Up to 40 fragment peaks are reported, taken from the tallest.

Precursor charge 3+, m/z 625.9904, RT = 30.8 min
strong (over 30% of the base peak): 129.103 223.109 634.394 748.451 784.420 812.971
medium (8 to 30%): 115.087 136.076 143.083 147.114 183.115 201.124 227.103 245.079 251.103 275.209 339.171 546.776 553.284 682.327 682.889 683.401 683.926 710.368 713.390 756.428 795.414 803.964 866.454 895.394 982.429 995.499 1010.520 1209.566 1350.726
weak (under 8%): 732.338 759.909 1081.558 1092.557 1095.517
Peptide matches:
1. KIDELGGAPEAIEFMQK	99%
Calculated mass: 1874.9448 Da
Intensity explained: 30%
Backbone bonds with an ion: 8 of 16
Observed mass: 1874.949 Da
Specificity: one end was not made by the enzyme
Matched peaks: 129.10 (y(1)-H2O); 147.11 (y(1)); 546.78 (y(9)++); 553.28 (y(4)); 682.33 (y(5)); 713.39 (b(7)); 756.43 (a(8)); 784.42 (b(8)); 795.41 (y(6)); 866.45 (y(7)); 995.50 (y(8)); 1010.52 (b(10)); 1081.56 (b(11)); 1092.56 (y(9))

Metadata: The origin of the sample is Desulfofundulus sp. TPOSR. Proteins were proteolysed with trypsin. Spectra were recorded on Orbitrap Exploris 480 using HCD fragmentation.